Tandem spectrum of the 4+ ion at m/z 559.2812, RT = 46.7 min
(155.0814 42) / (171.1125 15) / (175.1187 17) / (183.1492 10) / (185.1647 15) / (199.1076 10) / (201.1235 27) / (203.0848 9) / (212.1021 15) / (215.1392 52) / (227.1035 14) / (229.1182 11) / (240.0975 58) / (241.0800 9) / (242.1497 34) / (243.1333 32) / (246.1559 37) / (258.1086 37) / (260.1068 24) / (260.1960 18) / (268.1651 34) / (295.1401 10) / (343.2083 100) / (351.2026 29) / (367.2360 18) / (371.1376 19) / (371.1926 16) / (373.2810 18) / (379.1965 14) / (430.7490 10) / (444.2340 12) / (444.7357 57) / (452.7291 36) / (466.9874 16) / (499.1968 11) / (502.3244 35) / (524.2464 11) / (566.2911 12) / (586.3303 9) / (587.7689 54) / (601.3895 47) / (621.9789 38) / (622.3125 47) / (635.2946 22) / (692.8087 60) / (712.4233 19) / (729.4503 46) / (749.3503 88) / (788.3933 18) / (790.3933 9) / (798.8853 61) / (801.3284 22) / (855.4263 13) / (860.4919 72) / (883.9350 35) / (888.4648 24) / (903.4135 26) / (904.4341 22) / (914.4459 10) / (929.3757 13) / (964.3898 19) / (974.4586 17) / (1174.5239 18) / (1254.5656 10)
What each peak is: {"y1 +R": 175.12, "y2 +A": 246.16, "y3 +P": 343.21, "y5 +KD": 586.33, "y7 +SD": 788.39, "y8 +N[Deamidated]": 903.41, "y9 +A": 974.46, "y12^2 +ASH": 635.29, "y13^2 +D": 692.81, "y14^2 +I": 749.35, "y15^2 +V": 798.89, "y16^2 +I": 855.43, "y17^2 +G": 883.94, "y18^3 +P": 621.98, "b3 +AGI": 242.15, "b4 +E": 371.19, "int PGI": 268.17, "int PGIV": 367.24, "y18^3+i": 622.31}
Top hit: AGIEPGIVIDASHAN[Deamidated]SDKDPAR [98%]
Modifications: deamidation on N15 | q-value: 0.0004 | Species: Paracoccus denitrificans | Precursor neutral mass: 2233.096 Da | Order taken from the database: A1-I3, A11-H13, S16-D17, K18-D19

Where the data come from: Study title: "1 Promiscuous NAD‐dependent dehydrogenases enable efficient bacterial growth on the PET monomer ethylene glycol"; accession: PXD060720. The sample derives from Paracoccus denitrificans SD1. Conditions of this sample: material: cells. Digestion enzyme: trypsin. Setup: Orbitrap Exploris 480, HCD.